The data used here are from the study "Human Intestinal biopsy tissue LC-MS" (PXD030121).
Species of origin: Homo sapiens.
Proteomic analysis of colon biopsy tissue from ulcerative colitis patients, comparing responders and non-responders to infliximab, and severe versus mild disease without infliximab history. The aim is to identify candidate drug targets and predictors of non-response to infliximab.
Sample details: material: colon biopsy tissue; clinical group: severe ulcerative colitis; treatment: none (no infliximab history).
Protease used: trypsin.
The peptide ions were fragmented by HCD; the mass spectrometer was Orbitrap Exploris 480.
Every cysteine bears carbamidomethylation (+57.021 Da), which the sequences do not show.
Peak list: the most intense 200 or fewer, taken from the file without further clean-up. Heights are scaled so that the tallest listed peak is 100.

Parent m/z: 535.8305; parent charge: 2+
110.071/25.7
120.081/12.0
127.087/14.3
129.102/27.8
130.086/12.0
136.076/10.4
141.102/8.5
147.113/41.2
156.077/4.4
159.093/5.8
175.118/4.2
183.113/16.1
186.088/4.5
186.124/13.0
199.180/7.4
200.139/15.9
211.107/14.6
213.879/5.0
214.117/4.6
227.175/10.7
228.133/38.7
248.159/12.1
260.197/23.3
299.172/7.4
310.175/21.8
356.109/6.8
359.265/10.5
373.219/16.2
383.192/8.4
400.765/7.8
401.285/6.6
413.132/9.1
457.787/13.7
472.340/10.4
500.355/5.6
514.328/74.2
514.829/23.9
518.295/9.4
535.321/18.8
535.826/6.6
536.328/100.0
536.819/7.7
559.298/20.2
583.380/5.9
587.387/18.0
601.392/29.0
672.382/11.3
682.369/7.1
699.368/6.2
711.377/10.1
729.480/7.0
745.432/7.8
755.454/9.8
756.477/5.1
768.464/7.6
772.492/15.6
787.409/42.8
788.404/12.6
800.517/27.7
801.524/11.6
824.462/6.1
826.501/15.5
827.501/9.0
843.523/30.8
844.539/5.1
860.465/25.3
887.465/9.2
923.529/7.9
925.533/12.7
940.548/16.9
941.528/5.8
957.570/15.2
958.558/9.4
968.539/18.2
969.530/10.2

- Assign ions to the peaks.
  y1 +K at 147.113, y2 +L at 260.197, y3 +V at 359.265, y5 +EI at 601.392, y6 +K[Carbamyl] at 772.492, y7 +A at 843.523, y8 +N at 957.570, b2 +LN at 228.133, b3 +A at 299.172, y1-H2O at 129.102, y1-NH3 at 130.086, y5-H2O at 583.380, y7-NH3 at 826.501, y8-NH3 at 940.548, b2-NH3 at 211.107, a2 at 200.139, y7-NH3 iso1 at 827.501

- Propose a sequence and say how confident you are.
  - LNAK[Carbamyl]EIVLK | 0.90